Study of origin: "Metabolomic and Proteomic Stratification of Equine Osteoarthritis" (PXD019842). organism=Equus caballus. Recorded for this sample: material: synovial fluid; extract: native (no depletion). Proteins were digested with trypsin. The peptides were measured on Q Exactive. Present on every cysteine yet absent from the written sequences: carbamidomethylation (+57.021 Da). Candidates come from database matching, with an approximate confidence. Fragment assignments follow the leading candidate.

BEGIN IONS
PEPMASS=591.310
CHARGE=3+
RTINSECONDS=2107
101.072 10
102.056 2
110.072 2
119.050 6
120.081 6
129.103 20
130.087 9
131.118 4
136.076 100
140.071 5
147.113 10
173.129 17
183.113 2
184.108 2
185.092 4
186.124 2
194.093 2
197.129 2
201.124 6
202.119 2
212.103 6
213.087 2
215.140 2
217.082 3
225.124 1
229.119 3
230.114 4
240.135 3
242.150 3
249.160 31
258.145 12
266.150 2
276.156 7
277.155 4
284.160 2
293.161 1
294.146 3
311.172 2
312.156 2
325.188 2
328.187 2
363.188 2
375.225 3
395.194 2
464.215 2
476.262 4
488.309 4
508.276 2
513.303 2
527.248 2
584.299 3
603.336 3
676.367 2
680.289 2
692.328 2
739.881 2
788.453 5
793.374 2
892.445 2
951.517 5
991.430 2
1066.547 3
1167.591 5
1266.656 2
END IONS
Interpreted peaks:
  147.113 y1 +K
  276.156 y2 +E
  375.225 y3 +V
  488.309 y4 +L
  603.336 y5 +D
  788.453 y7 +GK
  951.517 y8 +Y
  476.262 y8++
  1066.547 y9 +D
  1167.591 y10 +T
  584.299 y10++
  1266.656 y11 +V
  277.155 b2 +YL
  129.103 y1-H2O
  130.087 y1-NH3
  258.145 y2-H2O
  739.881 b13-H2O++
  249.160 a2
  173.129 internal-TV-CO
  183.113 internal-TV-H2O
  186.124 internal-GK
  201.124 internal-TV
  202.119 internal-QT-CO
  212.103 internal-QT-H2O
  217.082 internal-TD
  229.119 internal-DL
  230.114 internal-QT
  242.150 internal-LQ
  328.187 internal-DLV
  464.215 internal-DYGK
  101.072 Imm-Q
  102.056 Imm-E
  136.076 Imm-Y
Interpretation: YLQTVTDYGKDLVEK
P(correct): 0.99
Modifications: none; Formula: C80H126N18O27; Calculated mass: 1770.9040 Da; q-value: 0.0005; Protein's organism: Equus caballus; Residues the ladder does not order: Y1-L2, Q3-T4, G9-K10